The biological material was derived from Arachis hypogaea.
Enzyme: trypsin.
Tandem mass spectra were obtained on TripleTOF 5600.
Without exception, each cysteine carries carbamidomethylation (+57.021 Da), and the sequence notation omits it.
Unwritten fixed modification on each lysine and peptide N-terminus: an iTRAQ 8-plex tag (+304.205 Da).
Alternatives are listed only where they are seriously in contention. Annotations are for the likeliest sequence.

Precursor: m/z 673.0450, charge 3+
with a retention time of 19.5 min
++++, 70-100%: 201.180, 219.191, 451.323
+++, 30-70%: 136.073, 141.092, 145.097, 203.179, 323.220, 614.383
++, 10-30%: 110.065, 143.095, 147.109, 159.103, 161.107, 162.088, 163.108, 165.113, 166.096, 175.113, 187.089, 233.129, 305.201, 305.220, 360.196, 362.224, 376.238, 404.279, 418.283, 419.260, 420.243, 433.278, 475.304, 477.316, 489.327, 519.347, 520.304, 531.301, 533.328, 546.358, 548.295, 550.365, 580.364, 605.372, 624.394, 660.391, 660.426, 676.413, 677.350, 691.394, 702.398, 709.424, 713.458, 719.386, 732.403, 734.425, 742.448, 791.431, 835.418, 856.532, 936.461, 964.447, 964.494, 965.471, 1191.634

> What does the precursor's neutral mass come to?
The m/z less the proton mass (1.00728), all multiplied by 3, is 2016.113 Da.

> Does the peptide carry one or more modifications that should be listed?
No, none to report.

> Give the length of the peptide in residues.
Its length is 12 residues.

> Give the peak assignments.
b1 419.260
y1 451.323
a2 520.304
b2 548.295
y2 614.383
b3 677.350
y3 713.458
y11-NH3²⁺ 791.431
b5 835.418
a6 936.461
b6 964.447

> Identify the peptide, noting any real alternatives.
NEETGEINIVYK
Posterior probability: 0.99

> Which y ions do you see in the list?
y1, y2 and y3.

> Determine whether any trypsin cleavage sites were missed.
No missed cleavages.

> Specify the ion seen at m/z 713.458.
Assignment for m/z 713.458: y3, i.e. the last 3 residues (VYK), charge 1+.